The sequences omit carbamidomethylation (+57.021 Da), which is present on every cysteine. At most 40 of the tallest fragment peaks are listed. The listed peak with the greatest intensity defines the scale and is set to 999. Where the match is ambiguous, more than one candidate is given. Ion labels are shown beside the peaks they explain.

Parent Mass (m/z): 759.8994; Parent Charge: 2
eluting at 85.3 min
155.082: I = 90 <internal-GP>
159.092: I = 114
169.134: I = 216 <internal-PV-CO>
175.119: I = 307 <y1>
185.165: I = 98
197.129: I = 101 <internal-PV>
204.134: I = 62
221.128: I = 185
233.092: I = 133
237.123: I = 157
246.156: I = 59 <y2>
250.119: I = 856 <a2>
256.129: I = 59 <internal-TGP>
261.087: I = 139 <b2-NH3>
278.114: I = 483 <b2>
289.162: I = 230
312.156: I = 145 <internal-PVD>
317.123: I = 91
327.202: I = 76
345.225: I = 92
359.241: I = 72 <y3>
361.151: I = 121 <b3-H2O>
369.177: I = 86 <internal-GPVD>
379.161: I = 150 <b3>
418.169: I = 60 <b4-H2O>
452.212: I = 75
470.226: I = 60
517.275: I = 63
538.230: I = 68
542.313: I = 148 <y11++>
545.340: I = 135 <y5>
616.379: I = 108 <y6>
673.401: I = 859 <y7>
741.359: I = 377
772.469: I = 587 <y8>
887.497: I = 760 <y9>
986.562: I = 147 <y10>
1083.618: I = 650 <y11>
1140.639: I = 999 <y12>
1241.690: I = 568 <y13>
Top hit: NYTGPVDVGASVLAR
Probability correct: 0.99
Mods: none
Calculated monoisotopic mass: 1517.7838 Da
Intensity explained: 81%
Cleavages seen: 12 of 14
Precursor neutral mass: 1517.784 Da
Residues the ladder does not order: N1-Y2, S11-V12

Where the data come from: Species of origin: Bombyx mori. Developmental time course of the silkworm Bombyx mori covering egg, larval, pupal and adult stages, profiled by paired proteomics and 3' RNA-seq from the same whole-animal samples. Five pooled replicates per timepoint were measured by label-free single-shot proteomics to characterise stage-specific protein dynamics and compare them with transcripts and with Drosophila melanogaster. Protein cleavage by trypsin. Instrument and fragmentation method: Orbitrap Exploris 480, HCD.